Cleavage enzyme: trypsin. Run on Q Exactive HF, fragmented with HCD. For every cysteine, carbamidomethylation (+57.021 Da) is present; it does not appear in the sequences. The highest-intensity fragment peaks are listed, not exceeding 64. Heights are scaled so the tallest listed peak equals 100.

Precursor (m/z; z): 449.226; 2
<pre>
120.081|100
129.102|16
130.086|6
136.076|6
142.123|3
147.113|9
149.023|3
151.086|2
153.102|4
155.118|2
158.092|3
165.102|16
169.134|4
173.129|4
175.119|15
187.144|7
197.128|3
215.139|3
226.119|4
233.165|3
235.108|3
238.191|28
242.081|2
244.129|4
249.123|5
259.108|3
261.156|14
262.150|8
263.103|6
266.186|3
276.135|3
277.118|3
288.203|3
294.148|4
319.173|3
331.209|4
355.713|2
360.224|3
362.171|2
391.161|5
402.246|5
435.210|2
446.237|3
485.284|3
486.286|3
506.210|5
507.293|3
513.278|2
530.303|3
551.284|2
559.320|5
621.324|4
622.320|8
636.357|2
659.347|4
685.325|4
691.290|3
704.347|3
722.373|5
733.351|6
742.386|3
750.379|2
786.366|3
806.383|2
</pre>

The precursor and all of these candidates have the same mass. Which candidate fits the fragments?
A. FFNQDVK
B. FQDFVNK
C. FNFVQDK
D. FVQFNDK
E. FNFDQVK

Option B, FQDFVNK.

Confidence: 99%
Ion assignments: immonium F (120.081), y1-H2O (129.102), y2 (261.156), y1 (147.113), y5 (622.320), y6-NH3 (733.351), y1-NH3 (130.086), int(DF) (263.103), b3 (391.161), y2-NH3 (244.129), y3 (360.224), b2-NH3 (259.108), y4 (507.293), b2 (276.135), int(DF-CO) (235.108), int(DFV) (362.171), y6 (750.379)